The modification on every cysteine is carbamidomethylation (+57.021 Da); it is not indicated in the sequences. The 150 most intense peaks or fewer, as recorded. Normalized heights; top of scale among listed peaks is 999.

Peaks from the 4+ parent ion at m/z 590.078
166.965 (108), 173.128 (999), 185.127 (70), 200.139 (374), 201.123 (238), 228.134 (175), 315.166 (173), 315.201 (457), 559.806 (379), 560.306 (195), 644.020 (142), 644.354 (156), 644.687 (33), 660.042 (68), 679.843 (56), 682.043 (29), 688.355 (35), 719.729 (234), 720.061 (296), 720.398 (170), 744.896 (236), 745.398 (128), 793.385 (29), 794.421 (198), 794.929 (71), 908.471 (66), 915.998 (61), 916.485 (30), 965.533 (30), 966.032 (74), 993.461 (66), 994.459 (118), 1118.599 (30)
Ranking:
1) SLNIVDKVIQEPLGGAHRDPAK: 0.90
Calculated monoisotopic mass: 2356.2863 Da; Explained intensity: 88%; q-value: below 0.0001; Source protein: Acetyl-coenzyme A carboxylase carboxyl transferase subunit alpha (accA, Q88MG4); Protein positions: 257-278; Organism: Pseudomonas putida; Observed mass: 2356.283 Da
Peak assignments:
- 315.201: y3
- 794.421: y7
- 908.471: y9
- 1118.599: y11
- 559.806: y11(2+)
- 688.355: y13(2+)
- 744.896: y14(2+)
- 915.998: y17(2+)
- 965.533: y18(2+)
- 644.020: y18(3+)
- 719.729: y20(3+)
- 201.123: b2
- 315.166: b3
- 200.139: y2-18
- 679.843: y13-17(2+)
- 173.128: a2
- 228.134: internal-LN
- 560.306: y11(2+) isotope
- 644.354: y18(3+) isotope
- 644.687: y18(3+) 2nd isotope
- 720.061: y20(3+) isotope
- 720.398: y20(3+) 2nd isotope
- 745.398: y14(2+) isotope

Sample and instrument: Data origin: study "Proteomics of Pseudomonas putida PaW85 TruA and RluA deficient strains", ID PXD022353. The sample originates from Pseudomonas putida KT2440. Sample details: strain: PaW85 (KT2440 isogenic); material: whole cells; genotype: rluA deletion; medium: M9 glucose + casamino acids; time: mid-log phase. Protein digestion was performed with trypsin. Spectrometer: LTQ Orbitrap XL.